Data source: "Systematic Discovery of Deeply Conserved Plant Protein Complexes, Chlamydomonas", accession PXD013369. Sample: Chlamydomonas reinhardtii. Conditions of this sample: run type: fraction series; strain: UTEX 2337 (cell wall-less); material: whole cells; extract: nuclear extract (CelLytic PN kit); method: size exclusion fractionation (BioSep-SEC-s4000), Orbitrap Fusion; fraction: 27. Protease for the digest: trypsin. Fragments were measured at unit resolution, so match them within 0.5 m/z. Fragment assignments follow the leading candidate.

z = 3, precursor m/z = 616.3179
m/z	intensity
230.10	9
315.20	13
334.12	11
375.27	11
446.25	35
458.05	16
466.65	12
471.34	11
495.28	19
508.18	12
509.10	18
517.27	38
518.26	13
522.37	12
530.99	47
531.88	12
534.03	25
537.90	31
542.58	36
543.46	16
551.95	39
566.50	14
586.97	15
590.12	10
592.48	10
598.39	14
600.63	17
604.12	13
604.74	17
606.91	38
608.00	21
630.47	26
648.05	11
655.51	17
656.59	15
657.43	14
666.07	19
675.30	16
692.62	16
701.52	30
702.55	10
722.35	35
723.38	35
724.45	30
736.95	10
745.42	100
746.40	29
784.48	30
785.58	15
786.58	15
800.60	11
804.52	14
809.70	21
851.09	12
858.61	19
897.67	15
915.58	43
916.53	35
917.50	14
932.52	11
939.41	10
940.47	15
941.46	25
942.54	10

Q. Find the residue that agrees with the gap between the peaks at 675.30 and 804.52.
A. Gap 129.22: glutamate (E), residue mass 129.04.

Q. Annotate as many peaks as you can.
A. y3 +VEK = 375.27, y4 +A = 446.25, y5 +A = 517.27, y6 +L = 630.47, y7 +D = 745.42, y8 +L = 858.61, y9 +G = 915.58, y10^2 +Q = 522.37, y11^2 +E = 586.97, y15^2 = 809.70, b2 +TK = 230.10, b6 = 675.30, b7 +E = 804.52, b8 +Q = 932.52, b8^2 = 466.65, b9^2 +G = 495.28, b10^2 +L = 551.95, b12^2 +DL = 666.07, b13^2 +A = 701.52, b15^2 +AV = 786.58, b16^2 +E = 851.09, y5 isotope = 518.26, y7 isotope = 746.40

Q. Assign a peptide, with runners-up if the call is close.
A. TKQSTEEQGLDLAAVEK
ID confidence: firm
Also possible: none